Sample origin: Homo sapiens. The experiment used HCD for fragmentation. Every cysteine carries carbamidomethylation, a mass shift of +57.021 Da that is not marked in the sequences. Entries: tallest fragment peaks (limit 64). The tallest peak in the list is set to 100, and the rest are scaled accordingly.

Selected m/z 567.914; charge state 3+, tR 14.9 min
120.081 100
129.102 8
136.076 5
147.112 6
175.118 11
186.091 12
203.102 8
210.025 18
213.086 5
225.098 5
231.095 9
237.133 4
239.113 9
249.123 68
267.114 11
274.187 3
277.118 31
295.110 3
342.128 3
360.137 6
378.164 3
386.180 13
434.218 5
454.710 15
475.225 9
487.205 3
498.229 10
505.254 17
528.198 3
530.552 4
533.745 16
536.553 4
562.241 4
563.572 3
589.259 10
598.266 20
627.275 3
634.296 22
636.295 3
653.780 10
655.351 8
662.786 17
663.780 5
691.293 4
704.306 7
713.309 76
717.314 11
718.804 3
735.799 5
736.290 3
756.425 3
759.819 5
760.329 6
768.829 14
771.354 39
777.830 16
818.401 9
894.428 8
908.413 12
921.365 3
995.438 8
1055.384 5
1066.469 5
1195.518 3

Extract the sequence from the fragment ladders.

Converting the precursor at m/z 567.914 (3+) to neutral mass gives 1700.720 Da.

For the y series, read from the C-terminus and start from water plus a proton (19.018):
y1 175.118: +156.100 = R
y2 274.187: +99.069 = V
y3 434.218: +160.031 = C(+57.02)
y4 505.254: +71.036 = A
y5 634.296: +129.042 = E
y6 771.354: +137.058 = H
y7 908.413: +137.059 = H
y8 995.438: +87.025 = S
y10 1195.518: +200.080 = a gap that may be A + E (this step gives no order)
MH+ exceeds the last y ion by 506.21, corresponding to a gap of unknown composition

b ladder (N-terminus first), start = proton (1.007):
b2 277.118: +276.111 = a gap that may be E + F (this step gives no order)
b3 378.164: +101.046 = T

Between the cleavages of b 378.164 and y 1195.518, by the precursor mass: 129.05 = E

Together the steps give (276.111 Da)TE(200.080 Da)SHHEACVR, with each open stretch written as its mass.

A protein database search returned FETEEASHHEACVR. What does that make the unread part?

FE weighs 276.111, for the gap of 276.111.
EA weighs 200.080, for the gap of 200.080.
The whole peptide comes to 1700.721 Da, against 1700.720 measured.

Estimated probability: 99%
Marked peaks: 120.08 (imm. F), 175.12 (y1), 203.10 (internal-ET-28), 213.09 (internal-ET-18), 225.10 (internal-SH), 231.10 (internal-ET), 249.12 (a2), 274.19 (y2), 277.12 (b2), 342.13 (internal-ETE-18), 360.14 (internal-ETE), 378.16 (b3), 386.18 (y6^2), 434.22 (y3), 454.71 (y7^2), 498.23 (y8^2), 505.25 (y4), 533.75 (y9^2), 562.24 (parent-17^3), 589.26 (y10-18^2), 598.27 (y10^2), 634.30 (y5), 653.78 (y11-18^2), 662.79 (y11^2), 704.31 (y12-18^2), 713.31 (y12^2), 768.83 (y13-18^2), 771.35 (y6), 777.83 (y13^2), 908.41 (y7), 995.44 (y8), 1195.52 (y10)